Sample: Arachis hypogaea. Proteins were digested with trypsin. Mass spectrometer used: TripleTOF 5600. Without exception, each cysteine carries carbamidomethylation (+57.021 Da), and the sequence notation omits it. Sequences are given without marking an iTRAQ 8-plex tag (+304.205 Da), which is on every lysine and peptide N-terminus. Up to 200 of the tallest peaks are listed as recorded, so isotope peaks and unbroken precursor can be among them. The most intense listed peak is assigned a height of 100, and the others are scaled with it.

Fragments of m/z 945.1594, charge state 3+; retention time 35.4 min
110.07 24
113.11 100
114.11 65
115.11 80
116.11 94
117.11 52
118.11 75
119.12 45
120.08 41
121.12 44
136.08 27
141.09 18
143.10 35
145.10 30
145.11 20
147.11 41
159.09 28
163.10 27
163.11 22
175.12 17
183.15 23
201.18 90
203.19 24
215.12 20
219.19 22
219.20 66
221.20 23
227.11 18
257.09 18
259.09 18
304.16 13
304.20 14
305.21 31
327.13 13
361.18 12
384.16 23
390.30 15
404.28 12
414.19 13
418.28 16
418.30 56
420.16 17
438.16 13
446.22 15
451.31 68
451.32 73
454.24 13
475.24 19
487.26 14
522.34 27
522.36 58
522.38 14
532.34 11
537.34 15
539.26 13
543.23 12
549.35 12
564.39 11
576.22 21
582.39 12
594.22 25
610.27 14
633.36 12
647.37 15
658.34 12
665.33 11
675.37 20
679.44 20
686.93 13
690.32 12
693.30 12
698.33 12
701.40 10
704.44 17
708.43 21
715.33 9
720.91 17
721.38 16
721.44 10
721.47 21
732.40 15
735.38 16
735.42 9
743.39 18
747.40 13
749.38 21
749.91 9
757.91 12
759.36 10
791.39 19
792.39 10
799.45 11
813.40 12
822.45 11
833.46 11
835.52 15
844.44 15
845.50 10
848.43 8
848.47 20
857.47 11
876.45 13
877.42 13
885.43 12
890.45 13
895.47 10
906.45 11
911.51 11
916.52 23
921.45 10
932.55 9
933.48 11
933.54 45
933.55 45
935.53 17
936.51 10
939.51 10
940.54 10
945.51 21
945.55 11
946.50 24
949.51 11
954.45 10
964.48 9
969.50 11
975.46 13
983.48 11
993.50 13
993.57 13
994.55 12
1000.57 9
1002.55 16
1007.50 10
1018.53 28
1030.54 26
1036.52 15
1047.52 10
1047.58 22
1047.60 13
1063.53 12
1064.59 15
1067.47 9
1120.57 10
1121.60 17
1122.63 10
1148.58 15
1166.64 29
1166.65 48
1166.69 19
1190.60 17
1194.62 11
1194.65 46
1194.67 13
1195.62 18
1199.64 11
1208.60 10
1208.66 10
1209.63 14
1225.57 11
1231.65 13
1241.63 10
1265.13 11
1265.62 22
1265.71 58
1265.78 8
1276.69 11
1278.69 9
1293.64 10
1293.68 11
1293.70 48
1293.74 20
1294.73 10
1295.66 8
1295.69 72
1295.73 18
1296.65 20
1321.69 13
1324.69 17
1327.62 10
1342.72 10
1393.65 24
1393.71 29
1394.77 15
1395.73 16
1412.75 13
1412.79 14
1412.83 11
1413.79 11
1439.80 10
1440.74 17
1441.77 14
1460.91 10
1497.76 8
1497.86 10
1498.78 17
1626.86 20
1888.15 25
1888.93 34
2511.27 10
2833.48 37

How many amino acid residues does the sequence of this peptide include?
The peptide is 20 residues long.

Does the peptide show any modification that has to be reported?
No modifications to list.

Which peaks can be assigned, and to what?
451.32 y1+ | 522.36 y2+ | 708.43 y3+ | 1064.59 y7+ | 1121.60 y8+ | 1208.66 y9+ | 1393.71 y11+ | 1208.60 y19++ | 418.30 b1+ | 721.47 b3+ | 933.54 b5+ | 1047.58 b6+ | 1194.65 b7+ | 1293.74 b8+ | 647.37 b8++ | 720.91 b9++ | 949.51 b15++ | 1063.53 b17++ | 1190.60 y9-H2O+ | 704.44 b3-NH3+ | 916.52 b5-NH3+ | 1030.54 b6-NH3+ | 1276.69 b8-NH3+ | 848.43 b12-NH3++ | 390.30 a1+ | 939.51 precursor-NH3+++ | 327.13 internal-PDN | 159.09 imm. W | 113.11 tag reporter | 114.11 tag reporter | 115.11 tag reporter | 116.11 tag reporter | 117.11 tag reporter | 118.11 tag reporter | 119.12 tag reporter | 121.12 tag reporter

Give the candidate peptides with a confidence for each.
{"IFRPDNFVFGQSGAGNNWAK": "99%"}

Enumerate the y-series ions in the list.
y1, y2, y3, y7, y8, y9, y11 and y19.

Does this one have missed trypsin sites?
Missed cleavages: none.